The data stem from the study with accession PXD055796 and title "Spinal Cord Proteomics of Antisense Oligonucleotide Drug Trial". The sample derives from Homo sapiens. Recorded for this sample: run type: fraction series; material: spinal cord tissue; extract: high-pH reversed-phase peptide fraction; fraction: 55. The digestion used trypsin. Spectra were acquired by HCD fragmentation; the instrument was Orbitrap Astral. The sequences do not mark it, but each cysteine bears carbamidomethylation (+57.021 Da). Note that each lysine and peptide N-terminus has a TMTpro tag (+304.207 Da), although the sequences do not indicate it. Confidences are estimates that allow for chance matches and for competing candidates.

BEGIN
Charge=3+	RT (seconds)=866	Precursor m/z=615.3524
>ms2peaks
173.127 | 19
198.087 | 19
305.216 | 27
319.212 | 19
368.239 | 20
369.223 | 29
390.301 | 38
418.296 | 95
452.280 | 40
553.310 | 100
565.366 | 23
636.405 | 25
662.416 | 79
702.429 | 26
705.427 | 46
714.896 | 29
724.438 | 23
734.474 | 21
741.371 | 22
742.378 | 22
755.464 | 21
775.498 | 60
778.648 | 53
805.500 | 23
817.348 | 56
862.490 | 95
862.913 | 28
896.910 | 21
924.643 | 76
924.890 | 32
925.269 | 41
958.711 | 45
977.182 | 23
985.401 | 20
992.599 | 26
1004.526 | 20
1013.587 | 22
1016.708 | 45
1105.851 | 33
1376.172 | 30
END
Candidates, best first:
1. IPFLQSLGMPSPPR (prob. 0.90)
PTMs: only the fixed ones | Formula: C79[13C]7H139N19[15N]2O21S | Calculated monoisotopic mass: 1843.0351 Da | Intensity explained: 28% | Cleavages seen: 6 of 13 | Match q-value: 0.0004 | From protein: Isoform 5 of Electrogenic sodium bicarbonate cotransporter 1 (SLC4A4, Q9Y6R1-5) | Residues: 1050-1063 | Measured neutral mass: 1843.035 Da | Order taken from the database: P2-F3, Q5-L7, G8-M9, P10-S11, P12-R14
Assigned peaks: 553.310 = y(5); 418.296 = b(1); 662.416 = b(3); 775.498 = b(4); 390.301 = a(1); 369.223 = y(3); 741.371 = y(7)